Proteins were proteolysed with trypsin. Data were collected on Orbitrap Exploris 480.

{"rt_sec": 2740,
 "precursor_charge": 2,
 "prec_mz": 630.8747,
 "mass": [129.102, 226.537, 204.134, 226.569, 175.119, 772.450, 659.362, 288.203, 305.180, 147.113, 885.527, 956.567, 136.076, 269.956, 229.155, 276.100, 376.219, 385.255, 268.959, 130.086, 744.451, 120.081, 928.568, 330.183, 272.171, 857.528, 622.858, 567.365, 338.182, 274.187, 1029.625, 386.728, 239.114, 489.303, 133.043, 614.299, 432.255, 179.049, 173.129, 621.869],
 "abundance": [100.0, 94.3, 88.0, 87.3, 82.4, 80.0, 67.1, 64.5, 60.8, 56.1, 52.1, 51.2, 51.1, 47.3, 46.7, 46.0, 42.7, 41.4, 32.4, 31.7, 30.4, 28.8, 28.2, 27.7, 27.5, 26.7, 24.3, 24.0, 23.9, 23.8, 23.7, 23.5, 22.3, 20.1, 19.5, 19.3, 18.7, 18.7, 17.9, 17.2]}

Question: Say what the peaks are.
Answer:
y1 147.113
y2 204.134
y3 305.180
y4 376.219
y5 489.303
b5 659.362
b5^2+ 330.183
b6 772.450
b6^2+ 386.728
b7 885.527
b8 956.567
y1-H2O 129.102
y1-NH3 130.086
a6 744.451
a8 928.568
precursor-H2O^2+ 621.869
immonium F 120.081

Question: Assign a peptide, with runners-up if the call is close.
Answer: RFINQIIATGK
Confidence: 99%
Competing matches: none

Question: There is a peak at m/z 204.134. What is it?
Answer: The peak at m/z 204.134 is the ion y2, which here means the last 2 residues (GK), charge 1+.

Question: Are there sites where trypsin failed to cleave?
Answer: The missed-cleavage count is 1, with no cut after R1.

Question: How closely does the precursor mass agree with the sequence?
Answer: The error is -0.1 ppm, given a calculated m/z of 630.8748.

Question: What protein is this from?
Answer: PDZ domain-containing protein (CBS1_03955, A0ABX5QR70), residues 246 to 256.